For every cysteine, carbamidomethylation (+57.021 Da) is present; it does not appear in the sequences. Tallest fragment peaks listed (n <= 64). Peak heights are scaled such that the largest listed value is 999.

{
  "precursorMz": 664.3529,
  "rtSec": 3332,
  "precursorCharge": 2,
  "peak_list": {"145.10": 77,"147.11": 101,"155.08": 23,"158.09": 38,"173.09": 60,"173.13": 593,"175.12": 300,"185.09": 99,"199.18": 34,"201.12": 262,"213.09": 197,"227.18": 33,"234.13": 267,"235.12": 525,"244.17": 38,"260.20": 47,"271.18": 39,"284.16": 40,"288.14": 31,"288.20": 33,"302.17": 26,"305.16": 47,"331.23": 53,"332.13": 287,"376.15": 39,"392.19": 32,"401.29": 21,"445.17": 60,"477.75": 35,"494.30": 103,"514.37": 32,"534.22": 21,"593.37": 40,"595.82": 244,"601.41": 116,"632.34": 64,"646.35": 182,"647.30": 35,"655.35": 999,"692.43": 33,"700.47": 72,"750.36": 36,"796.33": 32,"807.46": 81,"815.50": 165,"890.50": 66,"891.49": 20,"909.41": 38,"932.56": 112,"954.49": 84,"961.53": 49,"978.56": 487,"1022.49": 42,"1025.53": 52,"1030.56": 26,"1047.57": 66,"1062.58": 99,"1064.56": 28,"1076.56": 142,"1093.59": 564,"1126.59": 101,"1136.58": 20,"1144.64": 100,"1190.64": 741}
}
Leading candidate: HPDYS(+27.99)VSLLLR (high)
Modifications: formylation on S5
Calculated monoisotopic mass: 1326.6932 Da
Precursor error: -1.5 ppm
Matched intensity: 73%
Cleavages seen: 10 of 10
Protein: Albumin (Alb, P07724)
Protein positions: 362-372
Organism: Mus musculus
Measured neutral mass: 1326.691 Da
Order taken from the database: none
Peaks accounted for:
158.09,y1-NH3
173.13,internal SL-CO
175.12,y1
185.09,internal PD-CO
199.18,internal LL-CO
201.12,internal SL
213.09,internal PD
227.18,internal LL
235.12,b2
271.18,y2-NH3
288.20,y2
332.13,b3-H2O
376.15,internal PDY
401.29,y3
514.37,y4
595.82,y10²⁺
601.41,y5
655.35,precursor-H2O²⁺
700.47,y6
796.33,b7-H2O
815.50,y7
909.41,b8-H2O
961.53,y8-NH3
978.56,y8
1022.49,b9-H2O
1076.56,y9-NH3
1093.59,y9
1190.64,y10

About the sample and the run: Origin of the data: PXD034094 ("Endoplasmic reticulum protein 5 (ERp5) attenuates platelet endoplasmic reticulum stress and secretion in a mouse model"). The sample was obtained from Mus musculus. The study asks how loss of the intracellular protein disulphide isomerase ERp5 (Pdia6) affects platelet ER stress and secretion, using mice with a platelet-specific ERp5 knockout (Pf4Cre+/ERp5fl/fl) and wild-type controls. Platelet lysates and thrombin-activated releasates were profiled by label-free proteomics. Digestion enzyme: trypsin. Which instrument and fragmentation? Q Exactive HF and HCD.